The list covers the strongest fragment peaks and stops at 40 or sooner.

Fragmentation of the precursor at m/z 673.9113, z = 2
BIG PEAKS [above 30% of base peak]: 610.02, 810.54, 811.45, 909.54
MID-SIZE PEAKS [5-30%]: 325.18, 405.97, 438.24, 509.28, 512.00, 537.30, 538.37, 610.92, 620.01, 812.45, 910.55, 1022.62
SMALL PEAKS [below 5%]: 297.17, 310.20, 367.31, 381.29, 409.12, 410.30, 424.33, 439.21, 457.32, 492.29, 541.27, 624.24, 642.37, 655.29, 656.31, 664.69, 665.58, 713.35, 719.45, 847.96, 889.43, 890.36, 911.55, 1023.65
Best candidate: GAPVIVPE(+14.02)LGKPR
Assignment confidence: highly likely, 85%
Lower-ranked matches: none
Mods: methylation on E8; Calculated mass: 1345.8082 Da; Precursor error: -0.1 ppm; Bonds covered: 6 of 12; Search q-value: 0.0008; Protein: Nuclear receptor corepressor 2 (NCOR2, Q9Y618); Protein positions: 1525-1537; Organism: Homo sapiens
Matched peaks:
a4 297.17
b4 325.18
b5 438.24
y4 457.32
a6 509.28
y9++ 512.00
b6 537.30
b6 isotope 538.37
y11++ 610.02
y6 713.35
y7 810.54
y7 isotope 811.45
y8 909.54
y8 isotope 910.55
y9 1022.62
y9 isotope 1023.65

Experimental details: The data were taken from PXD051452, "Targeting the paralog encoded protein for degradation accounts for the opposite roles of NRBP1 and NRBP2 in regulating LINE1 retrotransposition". Organism: Homo sapiens. The study asks how the paralogous pseudokinases NRBP1 and NRBP2 regulate LINE1 retrotransposition. Endogenous NRBP1/2 was immunoprecipitated from MCF-7 cells with an antibody recognising both proteins and compared with a normal rabbit IgG control, in three replicates, to define the interactome. The sample: strain: MCF-7; material: cells; extract: immunoprecipitate, in-gel trypsin digest. Enzyme: trypsin. Expect fragment mass errors of up to 0.5 m/z.